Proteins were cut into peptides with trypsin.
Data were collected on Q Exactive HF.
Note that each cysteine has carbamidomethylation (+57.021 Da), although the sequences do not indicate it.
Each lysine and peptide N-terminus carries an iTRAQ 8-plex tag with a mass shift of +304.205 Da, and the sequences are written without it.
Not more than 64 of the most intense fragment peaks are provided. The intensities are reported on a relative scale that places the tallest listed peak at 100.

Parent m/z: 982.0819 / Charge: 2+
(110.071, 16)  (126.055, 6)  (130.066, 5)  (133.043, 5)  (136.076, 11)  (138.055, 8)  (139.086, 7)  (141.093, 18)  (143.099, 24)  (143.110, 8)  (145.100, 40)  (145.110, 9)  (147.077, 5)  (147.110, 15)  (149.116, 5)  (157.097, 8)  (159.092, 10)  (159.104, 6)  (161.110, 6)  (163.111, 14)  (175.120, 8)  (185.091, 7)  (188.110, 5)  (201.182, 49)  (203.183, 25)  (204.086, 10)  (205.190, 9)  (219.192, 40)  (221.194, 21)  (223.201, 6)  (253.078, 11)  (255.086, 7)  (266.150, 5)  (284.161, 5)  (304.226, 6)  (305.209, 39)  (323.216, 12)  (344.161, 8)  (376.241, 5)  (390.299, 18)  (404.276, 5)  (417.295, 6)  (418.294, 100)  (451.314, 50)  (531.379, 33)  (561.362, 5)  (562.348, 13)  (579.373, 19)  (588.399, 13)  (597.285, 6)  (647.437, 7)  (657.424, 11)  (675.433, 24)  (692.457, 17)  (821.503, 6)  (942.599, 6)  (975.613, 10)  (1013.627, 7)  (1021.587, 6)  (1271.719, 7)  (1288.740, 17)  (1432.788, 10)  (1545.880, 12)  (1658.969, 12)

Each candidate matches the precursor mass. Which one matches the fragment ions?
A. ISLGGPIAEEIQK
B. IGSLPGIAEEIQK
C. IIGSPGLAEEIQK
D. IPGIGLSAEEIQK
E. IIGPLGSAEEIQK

C

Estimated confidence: 99%
Identified fragments:
  390.299 a1
  418.294 b1
  451.314 y1
  531.379 b2
  561.362 y2-H2O
  562.348 y2-NH3
  579.373 y2
  588.399 b3
  597.285 internal PGLAEE
  647.437 a4
  657.424 b4-H2O
  675.433 b4
  692.457 y3
  821.503 y4
  942.599 b7
  1013.627 b8
  1021.587 y6
  1271.719 b10
  1288.740 y9
  1432.788 y11
  1545.880 y12